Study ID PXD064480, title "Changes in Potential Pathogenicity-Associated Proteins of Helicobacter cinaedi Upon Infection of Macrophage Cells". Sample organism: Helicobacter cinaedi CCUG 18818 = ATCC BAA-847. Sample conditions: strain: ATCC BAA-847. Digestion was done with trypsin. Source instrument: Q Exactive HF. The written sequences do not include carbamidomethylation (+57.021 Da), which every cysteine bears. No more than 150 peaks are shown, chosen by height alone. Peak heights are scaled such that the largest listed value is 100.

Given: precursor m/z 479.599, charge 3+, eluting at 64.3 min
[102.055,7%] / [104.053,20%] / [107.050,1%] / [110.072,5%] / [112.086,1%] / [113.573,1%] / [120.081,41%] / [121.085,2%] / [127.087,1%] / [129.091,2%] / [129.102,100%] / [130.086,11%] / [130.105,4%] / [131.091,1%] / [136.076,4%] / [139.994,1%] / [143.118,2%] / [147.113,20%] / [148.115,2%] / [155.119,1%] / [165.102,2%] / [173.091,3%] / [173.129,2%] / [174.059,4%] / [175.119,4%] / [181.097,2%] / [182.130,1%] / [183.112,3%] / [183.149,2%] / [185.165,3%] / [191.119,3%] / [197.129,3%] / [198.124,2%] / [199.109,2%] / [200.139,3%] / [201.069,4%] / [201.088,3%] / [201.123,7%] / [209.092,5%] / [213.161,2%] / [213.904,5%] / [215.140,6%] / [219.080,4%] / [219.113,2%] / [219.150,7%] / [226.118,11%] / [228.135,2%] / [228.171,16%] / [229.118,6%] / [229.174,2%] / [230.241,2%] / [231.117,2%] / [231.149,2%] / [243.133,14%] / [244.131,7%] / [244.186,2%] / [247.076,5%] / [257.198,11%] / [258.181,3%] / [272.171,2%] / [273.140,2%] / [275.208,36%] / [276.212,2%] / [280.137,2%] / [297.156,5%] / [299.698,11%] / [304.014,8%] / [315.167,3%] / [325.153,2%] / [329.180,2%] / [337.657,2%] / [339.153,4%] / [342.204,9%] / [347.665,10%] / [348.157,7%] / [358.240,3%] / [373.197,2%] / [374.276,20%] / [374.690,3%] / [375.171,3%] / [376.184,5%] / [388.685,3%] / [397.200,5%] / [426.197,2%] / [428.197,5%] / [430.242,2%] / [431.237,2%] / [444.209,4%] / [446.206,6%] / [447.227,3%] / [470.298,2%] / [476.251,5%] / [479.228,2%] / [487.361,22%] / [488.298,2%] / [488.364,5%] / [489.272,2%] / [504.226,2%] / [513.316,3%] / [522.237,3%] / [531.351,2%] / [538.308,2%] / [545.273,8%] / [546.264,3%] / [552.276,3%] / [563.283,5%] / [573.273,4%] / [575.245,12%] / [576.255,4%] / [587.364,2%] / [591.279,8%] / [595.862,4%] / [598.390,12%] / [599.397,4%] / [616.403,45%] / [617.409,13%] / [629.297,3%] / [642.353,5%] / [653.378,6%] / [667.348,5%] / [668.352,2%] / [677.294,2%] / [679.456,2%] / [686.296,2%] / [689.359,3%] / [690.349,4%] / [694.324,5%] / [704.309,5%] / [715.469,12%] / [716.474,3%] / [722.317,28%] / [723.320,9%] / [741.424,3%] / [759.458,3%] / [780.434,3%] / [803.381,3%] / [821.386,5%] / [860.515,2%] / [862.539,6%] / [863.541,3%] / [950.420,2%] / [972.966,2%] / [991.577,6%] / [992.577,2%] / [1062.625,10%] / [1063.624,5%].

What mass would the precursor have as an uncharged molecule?
It comes to 1435.775 Da, via (m/z − 1.00728) × 3.

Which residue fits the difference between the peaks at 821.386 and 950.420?
Gap: 129.034 | Match: glutamate (E) | Residue mass: 129.043

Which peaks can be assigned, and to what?
102.055 → imm(E)
104.053 → imm(M)
120.081 → imm(F)
121.085 → imm(F) isotope
129.102 → y1-H2O
130.086 → y1-NH3
130.105 → y1-H2O isotope
131.091 → y1-NH3 isotope
147.113 → y1
148.115 → y1 isotope
173.091 → internal AE-CO
185.165 → internal LV-CO
200.139 → internal KA
201.088 → internal AE
201.123 → internal VE-CO
213.161 → internal LV
215.140 → internal EL-CO
219.080 → a2
228.171 → internal VK
229.118 → internal VE
229.174 → internal VK isotope
243.133 → internal EL
244.131 → internal N(deam)K
244.186 → y4^2+
247.076 → b2
257.198 → y2-H2O
258.181 → y2-NH3
275.208 → y2
276.212 → y2 isotope
299.698 → y5-H2O^2+
315.167 → internal N(deam)KA
329.180 → internal KAE
342.204 → internal VEL
348.157 → internal AEF
358.240 → y6^2+
374.276 → y3
375.171 → b3
376.184 → internal EFV
428.197 → b4-H2O
444.209 → internal N(deam)KAE
446.206 → b4
447.227 → internal AEFV
470.298 → internal ELVK
476.251 → internal KAEF
487.361 → y4
488.364 → y4 isotope
489.272 → internal FVEL
573.273 → b10-NH3^2+
575.245 → b5
595.862 → y10^2+
598.390 → y5-H2O
599.397 → y5-H2O isotope
616.403 → y5
617.409 → y5 isotope
653.378 → y11^2+
694.324 → a6
704.309 → b6-H2O
715.469 → y6
716.474 → y6 isotope
722.317 → b6
723.320 → b6 isotope
803.381 → b7-H2O
821.386 → b7
862.539 → y7
863.541 → y7 isotope
950.420 → b8
991.577 → y8
992.577 → y8 isotope
1062.625 → y9
1063.624 → y9 isotope

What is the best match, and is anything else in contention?
MN(deam)KAEFVELVKK
Estimated confidence: secure

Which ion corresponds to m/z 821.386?
That peak, m/z 821.386, is b7: the first 7 residues (MNKAEFV), charge 1+.